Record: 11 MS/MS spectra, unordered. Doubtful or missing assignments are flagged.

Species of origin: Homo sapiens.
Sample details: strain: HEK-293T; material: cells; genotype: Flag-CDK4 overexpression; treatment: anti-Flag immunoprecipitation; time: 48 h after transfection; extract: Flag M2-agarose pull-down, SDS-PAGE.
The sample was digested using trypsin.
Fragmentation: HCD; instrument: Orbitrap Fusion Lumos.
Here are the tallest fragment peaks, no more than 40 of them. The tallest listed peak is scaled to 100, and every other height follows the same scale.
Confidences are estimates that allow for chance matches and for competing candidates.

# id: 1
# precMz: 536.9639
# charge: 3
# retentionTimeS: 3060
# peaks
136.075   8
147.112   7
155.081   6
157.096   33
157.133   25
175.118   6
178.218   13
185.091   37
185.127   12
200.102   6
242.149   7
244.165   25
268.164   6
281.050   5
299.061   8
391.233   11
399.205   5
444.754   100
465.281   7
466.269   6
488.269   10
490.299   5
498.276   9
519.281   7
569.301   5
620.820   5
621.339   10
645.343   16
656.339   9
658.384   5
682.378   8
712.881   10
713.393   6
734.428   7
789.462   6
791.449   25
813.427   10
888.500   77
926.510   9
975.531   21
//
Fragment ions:
* 147.112 = y1
* 157.133 = a2
* 185.127 = b2
* 466.269 = b5-H2O
* 569.301 = y4
* 620.820 = y10(2+)
* 656.339 = y11(2+)
* 712.881 = y12(2+)
* 813.427 = y6
* 926.510 = y7
Leading candidate: ALLADAQLMLDH[Carbamidomethyl]LK
Chance of being right: 45%
Alternatives: ALLADAQLMLD[Carbamidomethyl]HLK (prob. 30%)

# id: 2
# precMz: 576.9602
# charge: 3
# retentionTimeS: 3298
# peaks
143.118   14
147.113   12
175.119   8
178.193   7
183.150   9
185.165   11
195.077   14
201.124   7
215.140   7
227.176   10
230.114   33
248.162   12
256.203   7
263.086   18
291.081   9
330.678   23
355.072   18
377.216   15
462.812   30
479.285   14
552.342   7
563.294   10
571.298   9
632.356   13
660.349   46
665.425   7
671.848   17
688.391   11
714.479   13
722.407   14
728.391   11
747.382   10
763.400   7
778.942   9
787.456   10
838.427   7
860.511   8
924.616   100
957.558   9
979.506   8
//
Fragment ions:
* 147.113 = y1
* 248.162 = y2
* 479.285 = y9(2+)
* 671.848 = y12(2+)
* 728.391 = y13(2+)
* 860.511 = y8
* 957.558 = y9
Leading candidate: DGTIDFTPGSELLITK with a sodium ion in place of a proton (+21.982 Da); the site is not settled
Chance of being right: 40%

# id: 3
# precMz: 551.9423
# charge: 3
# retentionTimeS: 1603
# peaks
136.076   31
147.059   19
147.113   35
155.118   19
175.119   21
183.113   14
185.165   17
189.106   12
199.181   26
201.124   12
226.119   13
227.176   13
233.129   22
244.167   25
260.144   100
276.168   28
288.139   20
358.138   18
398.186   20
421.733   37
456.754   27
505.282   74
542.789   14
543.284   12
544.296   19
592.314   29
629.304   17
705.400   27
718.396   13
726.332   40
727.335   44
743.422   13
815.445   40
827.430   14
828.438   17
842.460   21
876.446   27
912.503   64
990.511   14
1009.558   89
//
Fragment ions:
* 147.059 = a1
* 147.113 = y1
* 183.113 = internal SI-H2O
* 201.124 = internal SI
* 260.144 = a2
* 288.139 = b2
* 358.138 = internal ADGN
* 456.754 = y8(2+)
* 505.282 = y9(2+)
* 718.396 = y6
* 815.445 = y7
* 912.503 = y8
* 1009.558 = y9
Leading candidate: C[Propionamide]LADGNPPPHFSISK
Chance of being right: 40%

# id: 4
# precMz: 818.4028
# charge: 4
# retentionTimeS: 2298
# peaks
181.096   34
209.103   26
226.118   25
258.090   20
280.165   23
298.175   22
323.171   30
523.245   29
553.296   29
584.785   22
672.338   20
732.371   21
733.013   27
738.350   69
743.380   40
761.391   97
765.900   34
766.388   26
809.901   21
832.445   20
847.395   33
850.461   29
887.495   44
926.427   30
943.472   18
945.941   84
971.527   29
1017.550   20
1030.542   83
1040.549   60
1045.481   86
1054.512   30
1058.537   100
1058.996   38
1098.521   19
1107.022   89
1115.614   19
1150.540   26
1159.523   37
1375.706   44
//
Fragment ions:
* 209.103 = b2
* 226.118 = internal PQ
* 280.165 = internal PVT-H2O
* 298.175 = internal PVT
* 323.171 = internal PPQ
* 523.245 = y9(2+)
* 553.296 = internal PPVTSA
* 738.350 = y19(3+)
* 743.380 = b8-H2O
* 761.391 = b8
* 945.941 = y16(2+)
* 971.527 = b10
* 1040.549 = b11-H2O
* 1045.481 = y9
* 1107.022 = y19(2+)
* 1150.540 = y20(2+)
* 1159.523 = y10
Leading candidate: AHPPVTSAPLSPPQPN[Deamidated]DLYKNPTSSSEFYK
Chance of being right: 75%
Alternatives: AHPPVTSAPLSPPQPNDLYKN[Deamidated]PTSSSEFYK (prob. 5%)
From protein: Angiomotin (AMOT, Q4VCS5)
Residues: 190-219

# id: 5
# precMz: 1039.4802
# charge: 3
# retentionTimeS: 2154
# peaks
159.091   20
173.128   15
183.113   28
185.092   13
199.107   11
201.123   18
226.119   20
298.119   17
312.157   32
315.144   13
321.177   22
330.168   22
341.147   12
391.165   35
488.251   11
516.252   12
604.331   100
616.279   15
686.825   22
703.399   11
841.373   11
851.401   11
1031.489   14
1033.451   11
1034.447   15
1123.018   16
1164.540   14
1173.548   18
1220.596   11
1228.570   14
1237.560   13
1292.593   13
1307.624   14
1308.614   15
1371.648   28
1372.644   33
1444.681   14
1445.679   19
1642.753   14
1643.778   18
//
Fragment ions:
* 159.091 = immonium W
* 173.128 = a2
* 183.113 = b2-H2O
* 185.092 = internal PS
* 201.123 = b2
* 312.157 = b3-H2O
* 315.144 = internal WQ
* 321.177 = y3
* 330.168 = b3
* 488.251 = a4
* 516.252 = b4
* 604.331 = y6
* 703.399 = y7
* 851.401 = y17(2+)
* 1164.540 = y22-NH3(2+)
* 1220.596 = y12
* 1228.570 = y23-NH3(2+)
* 1292.593 = y24-NH3(2+)
* 1307.624 = y13
* 1444.681 = y14
* 1445.679 = y14 iso1
Leading candidate: VTEWQQTYTYDSGIHSGANTC[Propionamide]VPSVSSK
Chance of being right: 35%

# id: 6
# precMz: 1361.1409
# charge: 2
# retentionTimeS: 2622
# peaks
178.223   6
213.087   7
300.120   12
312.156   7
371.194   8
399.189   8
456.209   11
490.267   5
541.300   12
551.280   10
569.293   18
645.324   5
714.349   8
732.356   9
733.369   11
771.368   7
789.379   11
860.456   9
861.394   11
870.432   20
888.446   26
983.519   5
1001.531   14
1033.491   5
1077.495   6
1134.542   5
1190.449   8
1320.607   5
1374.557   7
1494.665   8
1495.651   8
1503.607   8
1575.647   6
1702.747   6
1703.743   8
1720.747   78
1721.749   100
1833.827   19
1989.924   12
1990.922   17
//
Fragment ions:
* 213.087 = internal PD
* 300.120 = b3
* 312.156 = internal PDV
* 371.194 = a4
* 399.189 = b4
* 456.209 = b5
* 541.300 = a6
* 551.280 = b6-H2O
* 569.293 = b6
* 645.324 = internal PDVGLY
* 714.349 = b7-H2O
* 732.356 = b7
* 733.369 = y7
* 771.368 = b8-H2O
* 789.379 = b8
* 860.456 = a9
* 870.432 = y8
* 888.446 = b9
* 983.519 = b10-H2O
* 1001.531 = b10
* 1033.491 = y9
* 1134.542 = y10
* 1320.607 = y12
* 1494.665 = y13
* 1702.747 = y15-H2O
* 1703.743 = y15-H2O iso1
* 1720.747 = y15
* 1721.749 = y15 iso1
* 1833.827 = y16
* 1989.924 = y18
* 1990.922 = y18 iso1
Leading candidate: SPDVGLYGVIPEC[Propionamide]GETYHSDLAEAK
Chance of being right: 90%
Monoisotopic mass: 2720.2640 Da
Precursor error: +1.2 ppm
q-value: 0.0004
From protein: Ras GTPase-activating-like protein IQGAP1 (IQGAP1, P46940)
Residues: 648-672

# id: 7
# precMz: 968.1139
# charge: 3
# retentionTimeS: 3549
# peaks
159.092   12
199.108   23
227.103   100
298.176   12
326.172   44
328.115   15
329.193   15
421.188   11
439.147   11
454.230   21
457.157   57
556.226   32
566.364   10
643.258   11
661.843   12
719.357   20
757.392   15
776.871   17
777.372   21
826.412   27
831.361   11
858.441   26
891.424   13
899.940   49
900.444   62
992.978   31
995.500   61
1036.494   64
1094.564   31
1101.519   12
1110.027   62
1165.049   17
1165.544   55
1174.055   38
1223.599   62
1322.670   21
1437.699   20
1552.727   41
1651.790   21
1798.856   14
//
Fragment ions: no ion series assigned
Leading candidate: none found

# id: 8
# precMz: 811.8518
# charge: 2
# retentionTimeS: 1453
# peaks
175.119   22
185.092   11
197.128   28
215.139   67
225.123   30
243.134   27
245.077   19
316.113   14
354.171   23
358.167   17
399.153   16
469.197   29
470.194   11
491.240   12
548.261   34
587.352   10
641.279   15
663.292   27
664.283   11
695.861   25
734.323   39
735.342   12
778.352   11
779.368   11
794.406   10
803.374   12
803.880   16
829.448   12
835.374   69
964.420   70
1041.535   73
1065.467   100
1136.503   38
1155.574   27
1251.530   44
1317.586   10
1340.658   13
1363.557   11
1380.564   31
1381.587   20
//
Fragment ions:
* 175.119 = y1
* 215.139 = a2
* 225.123 = b2-H2O
* 243.134 = b2
* 245.077 = internal ED
* 316.113 = internal EDA
* 354.171 = b3-H2O
* 469.197 = b4-H2O
* 491.240 = y4
* 641.279 = b6-H2O
* 663.292 = y5
* 734.323 = y6
* 835.374 = y7
* 964.420 = y8
* 1065.467 = y9
* 1136.503 = y10
* 1251.530 = y11
* 1363.557 = y12-NH3
* 1380.564 = y12
Leading candidate: ELEDATETAD[Carbamidomethyl]AMNR
Chance of being right: 40%
Alternatives: ELEDATETADAM[Carbamidomethyl]NR (prob. 30%)

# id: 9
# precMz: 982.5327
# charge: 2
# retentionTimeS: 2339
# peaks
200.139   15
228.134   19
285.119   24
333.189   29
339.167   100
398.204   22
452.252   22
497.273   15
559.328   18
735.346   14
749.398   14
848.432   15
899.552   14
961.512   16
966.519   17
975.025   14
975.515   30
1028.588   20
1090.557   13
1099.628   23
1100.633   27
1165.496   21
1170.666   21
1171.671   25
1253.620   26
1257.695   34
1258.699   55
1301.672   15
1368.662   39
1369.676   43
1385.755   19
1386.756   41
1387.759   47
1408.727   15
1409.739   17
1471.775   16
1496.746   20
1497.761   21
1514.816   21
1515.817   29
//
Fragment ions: no ion series assigned
Leading candidate: no peptide assigned

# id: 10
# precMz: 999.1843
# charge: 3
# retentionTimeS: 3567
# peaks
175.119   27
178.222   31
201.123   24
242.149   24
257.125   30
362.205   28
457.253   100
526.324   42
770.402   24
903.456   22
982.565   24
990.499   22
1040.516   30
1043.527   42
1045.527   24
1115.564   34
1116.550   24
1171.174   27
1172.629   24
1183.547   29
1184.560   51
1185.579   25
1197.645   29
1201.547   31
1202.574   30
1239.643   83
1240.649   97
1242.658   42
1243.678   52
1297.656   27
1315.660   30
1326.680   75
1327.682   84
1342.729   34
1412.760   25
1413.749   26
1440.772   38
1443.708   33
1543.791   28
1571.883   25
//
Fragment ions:
* 175.119 = y1
* 457.253 = y4
* 770.402 = y7
* 1043.527 = y9
* 1183.547 = b10-H2O
* 1184.560 = b10-NH3
* 1201.547 = b10
* 1239.643 = y11
* 1240.649 = y11 iso1
* 1326.680 = y12
* 1327.682 = y12 iso1
* 1443.708 = b12
Leading candidate: YIHPQQEAFSIQ[Deamidated]LISPVSWEAIPNAR
Chance of being right: 75%
Alternatives: YIHPQQEAFSIQLISPVSWEAIPNAR selected as M+1 (prob. 10%)
From protein: Cleavage and polyadenylation specificity factor subunit 1 (CPSF1, Q10570)
Residues: 1066-1091

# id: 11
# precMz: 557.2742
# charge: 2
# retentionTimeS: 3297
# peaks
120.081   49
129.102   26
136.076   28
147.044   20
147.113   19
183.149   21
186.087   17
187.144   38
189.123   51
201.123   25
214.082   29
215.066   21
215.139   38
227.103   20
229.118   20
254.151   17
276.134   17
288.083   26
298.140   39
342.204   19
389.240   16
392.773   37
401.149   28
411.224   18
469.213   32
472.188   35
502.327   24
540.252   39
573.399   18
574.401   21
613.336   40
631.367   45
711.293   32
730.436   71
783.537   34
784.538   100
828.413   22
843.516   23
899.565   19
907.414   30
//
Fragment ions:
* 120.081 = immonium F
* 189.123 = y2
* 276.134 = b2
* 711.293 = b6
* 907.414 = b8-H2O
Leading candidate: FQC[Propionamide]GFGLTIG
Chance of being right: 35%